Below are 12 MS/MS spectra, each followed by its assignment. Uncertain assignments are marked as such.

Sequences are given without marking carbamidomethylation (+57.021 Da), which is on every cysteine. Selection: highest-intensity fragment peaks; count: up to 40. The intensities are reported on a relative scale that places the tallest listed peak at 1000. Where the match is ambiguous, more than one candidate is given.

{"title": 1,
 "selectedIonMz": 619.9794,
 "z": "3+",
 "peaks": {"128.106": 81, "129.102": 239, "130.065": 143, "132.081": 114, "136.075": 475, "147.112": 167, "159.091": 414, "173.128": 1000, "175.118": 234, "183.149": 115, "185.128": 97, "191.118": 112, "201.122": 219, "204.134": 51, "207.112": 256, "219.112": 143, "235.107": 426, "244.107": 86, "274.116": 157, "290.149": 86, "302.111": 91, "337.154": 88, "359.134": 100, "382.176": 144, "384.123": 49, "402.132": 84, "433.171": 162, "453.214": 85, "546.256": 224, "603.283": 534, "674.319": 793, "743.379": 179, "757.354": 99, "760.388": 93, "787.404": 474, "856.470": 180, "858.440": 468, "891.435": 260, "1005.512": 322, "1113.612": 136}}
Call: SIDWGWSAVISHQMLK
P(correct): 0.90
Intensity explained: 29%
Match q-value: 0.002
Measured neutral mass: 1856.916 Da
Order taken from the database: S1-I2, D3-W6, S7-V9, S11-L15
Ions assigned:
m/z 129.102: y1-18
m/z 147.112: y1
m/z 159.091: imm. W
m/z 173.128: a2
m/z 201.122: b2
m/z 359.134: int DWG
m/z 743.379: y6
m/z 856.470: y7
m/z 1113.612: y10

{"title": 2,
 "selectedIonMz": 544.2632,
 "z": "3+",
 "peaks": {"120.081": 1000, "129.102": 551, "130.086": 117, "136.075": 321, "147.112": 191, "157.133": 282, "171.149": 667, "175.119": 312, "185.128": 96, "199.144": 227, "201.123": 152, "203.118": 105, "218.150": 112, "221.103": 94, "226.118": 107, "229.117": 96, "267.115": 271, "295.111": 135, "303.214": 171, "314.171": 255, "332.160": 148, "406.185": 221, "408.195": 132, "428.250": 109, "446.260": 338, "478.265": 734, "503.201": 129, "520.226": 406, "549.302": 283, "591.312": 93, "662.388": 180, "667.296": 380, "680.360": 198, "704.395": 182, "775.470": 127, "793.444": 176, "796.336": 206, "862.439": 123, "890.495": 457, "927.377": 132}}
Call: ALDKYLMEFNACR
P(correct): 0.99
Intensity explained: 40%
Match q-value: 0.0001
Measured neutral mass: 1629.768 Da
Order taken from the database: A1-L2, D3-K4, A11-C12
Ions assigned:
m/z 120.081: imm. F
m/z 136.075: imm. Y
m/z 157.133: a2
m/z 175.119: y1
m/z 185.128: b2
m/z 406.185: y3
m/z 408.195: int YLM
m/z 428.250: b4
m/z 503.201: y4-17
m/z 520.226: y4
m/z 591.312: b5
m/z 667.296: y5
m/z 704.395: b6
m/z 796.336: y6
m/z 927.377: y7

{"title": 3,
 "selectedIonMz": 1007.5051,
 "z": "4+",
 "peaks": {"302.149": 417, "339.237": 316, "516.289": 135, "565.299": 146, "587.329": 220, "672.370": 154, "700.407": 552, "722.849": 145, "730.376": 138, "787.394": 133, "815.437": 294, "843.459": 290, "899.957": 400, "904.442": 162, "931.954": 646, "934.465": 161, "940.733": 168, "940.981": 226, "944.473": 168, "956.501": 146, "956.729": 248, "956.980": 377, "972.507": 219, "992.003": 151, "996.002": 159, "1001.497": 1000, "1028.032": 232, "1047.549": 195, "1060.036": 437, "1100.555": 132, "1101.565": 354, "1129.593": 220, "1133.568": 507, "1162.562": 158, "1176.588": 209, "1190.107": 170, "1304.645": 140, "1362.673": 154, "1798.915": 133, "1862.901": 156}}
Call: GFPIKEDFLEQSEQLFGAKPM(+15.99)SLTGMKGEDLANINR
P(correct): 0.55
Not ruled out: GFPIKEDFLEQSEQLFGAKPMSLTGM(+15.99)KGEDLANINR (confidence 0.45)
Too few site-determining ions to place the modification firmly.
Measured neutral mass: 4025.991 Da
Ions assigned (top candidate):
m/z 302.149: b3
m/z 339.237: int PIK
m/z 516.289: y4
m/z 565.299: y10^2
m/z 587.329: y5
m/z 672.370: b6
m/z 700.407: y6
m/z 730.376: int PIKEDF
m/z 787.394: b7
m/z 815.437: y7
m/z 899.957: y17-64^2
m/z 931.954: y17^2
m/z 934.465: b8
m/z 944.473: y8
m/z 996.002: y18^2
m/z 1001.497: y9
m/z 1028.032: y20-64^2
m/z 1047.549: b9
m/z 1060.036: y20^2
m/z 1101.565: y21-64^2
m/z 1129.593: y10
m/z 1133.568: y21^2
m/z 1176.588: b10
m/z 1190.107: y22^2
m/z 1304.645: b11
m/z 1798.915: y17-64
m/z 1862.901: y17

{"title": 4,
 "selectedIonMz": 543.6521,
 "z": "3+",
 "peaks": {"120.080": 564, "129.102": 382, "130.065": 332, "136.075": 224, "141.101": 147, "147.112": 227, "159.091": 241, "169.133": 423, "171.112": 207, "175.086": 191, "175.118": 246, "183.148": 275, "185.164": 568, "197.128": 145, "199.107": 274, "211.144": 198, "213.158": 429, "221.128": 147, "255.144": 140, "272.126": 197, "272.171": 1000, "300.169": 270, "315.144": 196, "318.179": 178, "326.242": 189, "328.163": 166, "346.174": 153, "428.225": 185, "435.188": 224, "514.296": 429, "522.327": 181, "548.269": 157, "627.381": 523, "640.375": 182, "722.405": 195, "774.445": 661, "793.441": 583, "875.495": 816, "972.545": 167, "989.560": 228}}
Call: IVLWQPVAAEYIVK
P(correct): 0.99
Intensity explained: 33%
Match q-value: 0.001
Measured neutral mass: 1627.934 Da
Order taken from the database: I1-V2, W4-Q5, P6-V7, A9-E10, Y11-V13
Ions assigned:
m/z 129.102: y1-18
m/z 136.075: imm. Y
m/z 147.112: y1
m/z 159.091: imm. W
m/z 185.164: a2
m/z 213.158: b2
m/z 326.242: b3
m/z 428.225: int LWQ
m/z 435.188: int AAEY
m/z 522.327: y4
m/z 640.375: b5
m/z 722.405: y6
m/z 793.441: y7
m/z 989.560: y9

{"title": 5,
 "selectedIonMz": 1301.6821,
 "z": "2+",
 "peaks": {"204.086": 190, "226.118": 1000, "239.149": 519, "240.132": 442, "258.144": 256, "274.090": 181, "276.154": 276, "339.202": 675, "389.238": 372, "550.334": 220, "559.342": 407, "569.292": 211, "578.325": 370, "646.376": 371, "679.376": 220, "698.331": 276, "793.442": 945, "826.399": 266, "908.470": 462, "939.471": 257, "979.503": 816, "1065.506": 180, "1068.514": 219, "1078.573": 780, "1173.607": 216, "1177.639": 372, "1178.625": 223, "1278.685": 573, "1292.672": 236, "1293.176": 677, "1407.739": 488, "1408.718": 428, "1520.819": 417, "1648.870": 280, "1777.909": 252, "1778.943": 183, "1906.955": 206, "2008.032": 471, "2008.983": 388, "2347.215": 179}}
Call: QKPQITEEQLETVVADFSGLLEK
P(correct): 0.99
Intensity explained: 79%
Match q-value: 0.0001
Measured neutral mass: 2601.350 Da
Order taken from the database: Q1-K2, P3-T6, G19-L20, E22-K23
Ions assigned:
m/z 226.118: int PQ
m/z 239.149: b2-18
m/z 240.132: b2-17
m/z 258.144: y2-18
m/z 276.154: y2
m/z 339.202: int PQI
m/z 389.238: y3
m/z 559.342: y5
m/z 569.292: int PQITE
m/z 578.325: b5-17
m/z 646.376: y6
m/z 679.376: b6-17
m/z 698.331: int PQITEE
m/z 793.442: y7
m/z 908.470: y8
m/z 979.503: y9
m/z 1065.506: b9-17
m/z 1078.573: y10
m/z 1173.607: y21^2
m/z 1177.639: y11
m/z 1278.685: y12
m/z 1292.672: p-18^2
m/z 1293.176: p-17^2
m/z 1407.739: y13
m/z 1520.819: y14
m/z 1648.870: y15
m/z 1777.909: y16
m/z 1906.955: y17

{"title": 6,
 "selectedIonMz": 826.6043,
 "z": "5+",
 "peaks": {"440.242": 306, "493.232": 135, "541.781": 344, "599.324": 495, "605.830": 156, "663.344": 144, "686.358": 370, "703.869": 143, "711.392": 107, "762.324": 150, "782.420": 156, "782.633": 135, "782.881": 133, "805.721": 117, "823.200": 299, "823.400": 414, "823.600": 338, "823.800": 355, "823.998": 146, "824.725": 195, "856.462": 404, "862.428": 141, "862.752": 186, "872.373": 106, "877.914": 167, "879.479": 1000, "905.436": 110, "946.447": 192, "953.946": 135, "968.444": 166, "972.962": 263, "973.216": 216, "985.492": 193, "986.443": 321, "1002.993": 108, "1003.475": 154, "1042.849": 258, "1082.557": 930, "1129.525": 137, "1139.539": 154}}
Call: QIAECCKLPTTLELGHCIIHAENDDKPEGLSPNVNR
P(correct): 0.90
Intensity explained: 68%
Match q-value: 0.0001
Measured neutral mass: 4127.985 Da
Order taken from the database: Q1-L8, P9-L12, C17-I18, A21-D24, G29-L30, P32-R36
Ions assigned:
m/z 493.232: b8-18^2
m/z 541.781: y10^2
m/z 599.324: y5
m/z 605.830: y11^2
m/z 663.344: y12^2
m/z 686.358: y6
m/z 782.420: y7-17
m/z 805.721: y21^3
m/z 823.200: p-17^5
m/z 823.400: p-17^5 isotope
m/z 823.600: p-17^5 2nd isotope
m/z 823.800: p-17^5 3rd isotope
m/z 824.725: y22^3
m/z 856.462: y8
m/z 862.428: y23^3
m/z 872.373: b7-18
m/z 877.914: y16^2
m/z 905.436: y24^3
m/z 946.447: y17^2
m/z 985.492: y9
m/z 986.443: b8-17
m/z 1002.993: y18^2
m/z 1003.475: b8
m/z 1042.849: y28^3
m/z 1082.557: y10
m/z 1139.539: y20^2

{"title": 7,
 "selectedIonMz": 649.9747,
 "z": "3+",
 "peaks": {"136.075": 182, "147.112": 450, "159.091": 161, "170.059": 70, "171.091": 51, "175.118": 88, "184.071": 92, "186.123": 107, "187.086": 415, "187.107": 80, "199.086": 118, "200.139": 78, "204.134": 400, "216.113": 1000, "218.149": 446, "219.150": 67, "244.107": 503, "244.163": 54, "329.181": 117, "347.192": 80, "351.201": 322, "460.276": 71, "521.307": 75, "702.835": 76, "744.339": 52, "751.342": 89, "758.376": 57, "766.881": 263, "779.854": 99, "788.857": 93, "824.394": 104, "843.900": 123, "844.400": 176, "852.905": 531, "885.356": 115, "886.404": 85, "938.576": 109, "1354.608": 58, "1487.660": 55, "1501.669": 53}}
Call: LEEDGGCVIGGDRSLQDK
P(correct): 0.30
Not ruled out: other (confidence 0.70)
Measured neutral mass: 1946.902 Da
Ions assigned:
m/z 147.112: y1
m/z 187.086: y3-17^2
m/z 702.835: y13^2
m/z 779.854: b15^2
m/z 788.857: y15^2
m/z 843.900: b16^2
m/z 844.400: y7-17

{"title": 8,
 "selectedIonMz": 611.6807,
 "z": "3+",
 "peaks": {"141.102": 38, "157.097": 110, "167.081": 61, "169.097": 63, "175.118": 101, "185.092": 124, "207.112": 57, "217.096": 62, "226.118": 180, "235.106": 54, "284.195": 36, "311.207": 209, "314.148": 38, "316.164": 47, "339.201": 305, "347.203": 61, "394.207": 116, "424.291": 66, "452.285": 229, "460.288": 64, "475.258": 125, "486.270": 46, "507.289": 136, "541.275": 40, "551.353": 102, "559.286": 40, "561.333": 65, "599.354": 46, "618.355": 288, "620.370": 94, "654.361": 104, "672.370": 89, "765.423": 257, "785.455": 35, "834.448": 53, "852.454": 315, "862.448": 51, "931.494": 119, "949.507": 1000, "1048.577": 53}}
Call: FSVPAGILVPSFGTLTAR
P(correct): 0.99
Intensity explained: 84%
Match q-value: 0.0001
Measured neutral mass: 1832.020 Da
Order taken from the database: F1-S2, V3-G6, T16-A17
Ions assigned:
m/z 141.102: int PA-28
m/z 157.097: int PS-28
m/z 167.081: int PS-18
m/z 169.097: int PA
m/z 175.118: y1
m/z 185.092: int PS
m/z 207.112: a2
m/z 217.096: b2-18
m/z 226.118: int PAG
m/z 235.106: b2
m/z 284.195: int GIL
m/z 316.164: b3-18
m/z 339.201: int PAGI
m/z 347.203: y3
m/z 452.285: int PAGIL
m/z 460.288: y4
m/z 475.258: y9^2
m/z 541.275: b6-18
m/z 551.353: int PAGILV
m/z 559.286: b6
m/z 561.333: y5
m/z 618.355: y6
m/z 654.361: b7-18
m/z 672.370: b7
m/z 765.423: y7
m/z 785.455: b8
m/z 834.448: y8-18
m/z 852.454: y8
m/z 931.494: y9-18
m/z 949.507: y9
m/z 1048.577: y10

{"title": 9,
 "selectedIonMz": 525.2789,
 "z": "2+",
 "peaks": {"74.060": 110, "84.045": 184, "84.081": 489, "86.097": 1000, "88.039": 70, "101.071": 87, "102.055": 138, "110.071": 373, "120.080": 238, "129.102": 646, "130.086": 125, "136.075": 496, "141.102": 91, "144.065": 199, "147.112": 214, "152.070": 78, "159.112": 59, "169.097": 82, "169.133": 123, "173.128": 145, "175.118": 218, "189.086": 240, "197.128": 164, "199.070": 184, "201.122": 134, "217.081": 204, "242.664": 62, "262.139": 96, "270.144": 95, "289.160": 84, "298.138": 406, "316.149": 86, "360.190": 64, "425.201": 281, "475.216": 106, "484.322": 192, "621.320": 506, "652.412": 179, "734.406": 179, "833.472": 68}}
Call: DTVLPVYDK
P(correct): 0.95
Intensity explained: 72%
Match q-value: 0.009
Measured neutral mass: 1048.543 Da
Order taken from the database: D1-T2, P5-V6
Ions assigned:
m/z 74.060: imm. T
m/z 84.081: imm. K-17
m/z 86.097: imm. L/I
m/z 88.039: a1
m/z 129.102: y1-18
m/z 130.086: y1-17
m/z 136.075: imm. Y
m/z 147.112: y1
m/z 169.133: int PV-28
m/z 173.128: int TV-28
m/z 189.086: a2
m/z 197.128: int PV
m/z 199.070: b2-18
m/z 201.122: int TV
m/z 217.081: b2
m/z 262.139: y2
m/z 298.138: b3-18
m/z 316.149: b3
m/z 360.190: int PVY
m/z 425.201: y3
m/z 475.216: int PVYD
m/z 621.320: y5
m/z 734.406: y6
m/z 833.472: y7

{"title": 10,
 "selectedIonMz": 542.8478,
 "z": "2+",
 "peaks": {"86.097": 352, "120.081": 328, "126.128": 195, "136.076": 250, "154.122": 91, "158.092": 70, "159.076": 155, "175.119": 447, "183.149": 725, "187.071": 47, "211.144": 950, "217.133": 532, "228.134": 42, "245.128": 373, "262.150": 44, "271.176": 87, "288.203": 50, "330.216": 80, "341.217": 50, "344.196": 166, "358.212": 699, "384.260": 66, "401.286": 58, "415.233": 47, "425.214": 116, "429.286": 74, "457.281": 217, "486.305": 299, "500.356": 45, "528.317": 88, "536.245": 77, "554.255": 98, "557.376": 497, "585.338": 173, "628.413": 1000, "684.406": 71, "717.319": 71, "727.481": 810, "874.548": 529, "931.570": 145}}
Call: MIIKLPTLR
P(correct): 0.50
Not ruled out: other (confidence 0.50)
Measured neutral mass: 1083.681 Da
Ions assigned:
m/z 86.097: imm. L/I
m/z 158.092: y1-17
m/z 175.119: y1
m/z 217.133: a2
m/z 245.128: b2
m/z 271.176: y2-17
m/z 288.203: y2
m/z 330.216: a3
m/z 358.212: b3
m/z 486.305: b4
m/z 727.481: y6

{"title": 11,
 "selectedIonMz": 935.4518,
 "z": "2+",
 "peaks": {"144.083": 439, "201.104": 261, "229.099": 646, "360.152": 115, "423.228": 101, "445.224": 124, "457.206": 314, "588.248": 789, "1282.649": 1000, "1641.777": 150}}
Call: no peptide assigned
Measured neutral mass: 1868.889 Da

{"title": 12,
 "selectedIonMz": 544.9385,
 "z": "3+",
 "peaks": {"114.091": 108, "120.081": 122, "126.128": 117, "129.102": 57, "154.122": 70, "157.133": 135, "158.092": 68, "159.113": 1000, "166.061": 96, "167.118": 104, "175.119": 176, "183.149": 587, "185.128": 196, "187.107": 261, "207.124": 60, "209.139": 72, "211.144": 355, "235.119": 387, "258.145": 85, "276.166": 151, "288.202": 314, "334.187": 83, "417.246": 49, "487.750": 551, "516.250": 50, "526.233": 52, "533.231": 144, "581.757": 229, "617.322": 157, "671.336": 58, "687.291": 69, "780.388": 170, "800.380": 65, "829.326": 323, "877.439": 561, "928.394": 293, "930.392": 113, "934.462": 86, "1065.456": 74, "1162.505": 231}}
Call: KTIQGDEETCAKPR
P(correct): 0.30
Not ruled out: other (confidence 0.70)
Measured neutral mass: 1631.794 Da
Ions assigned:
m/z 158.092: y1-17
m/z 175.119: y1
m/z 581.757: b10^2
m/z 1162.505: b10

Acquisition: Digestion enzyme: trypsin.